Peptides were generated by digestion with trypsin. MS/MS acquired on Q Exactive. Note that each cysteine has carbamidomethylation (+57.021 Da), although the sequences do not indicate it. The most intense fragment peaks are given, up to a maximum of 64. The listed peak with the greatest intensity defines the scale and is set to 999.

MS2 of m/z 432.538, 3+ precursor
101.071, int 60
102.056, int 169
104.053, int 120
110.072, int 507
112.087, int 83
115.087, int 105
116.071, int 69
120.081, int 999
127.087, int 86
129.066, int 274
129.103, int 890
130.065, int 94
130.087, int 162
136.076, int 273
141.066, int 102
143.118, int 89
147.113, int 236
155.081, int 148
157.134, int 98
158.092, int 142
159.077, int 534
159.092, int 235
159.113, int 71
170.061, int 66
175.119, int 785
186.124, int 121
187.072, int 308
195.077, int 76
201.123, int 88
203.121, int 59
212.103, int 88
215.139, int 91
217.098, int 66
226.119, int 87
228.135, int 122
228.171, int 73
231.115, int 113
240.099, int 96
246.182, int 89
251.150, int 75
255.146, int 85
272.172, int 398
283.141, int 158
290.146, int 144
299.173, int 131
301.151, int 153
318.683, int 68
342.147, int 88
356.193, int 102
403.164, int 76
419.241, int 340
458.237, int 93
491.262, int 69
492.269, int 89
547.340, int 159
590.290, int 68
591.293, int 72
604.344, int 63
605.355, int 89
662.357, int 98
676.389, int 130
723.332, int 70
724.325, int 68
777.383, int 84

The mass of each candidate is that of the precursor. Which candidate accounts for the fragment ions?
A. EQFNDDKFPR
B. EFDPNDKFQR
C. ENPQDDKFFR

Best fit: A

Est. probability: 0.99
Annotation: immonium Q (101.071), a1 (102.056), immonium R-NH3 (112.087), immonium F (120.081), y1-NH3 (158.092), y1 (175.119), b2-H2O (240.099), y2-NH3 (255.146), y2 (272.172), y3 (419.241), y4 (547.340), y5 (662.357), y6 (777.383)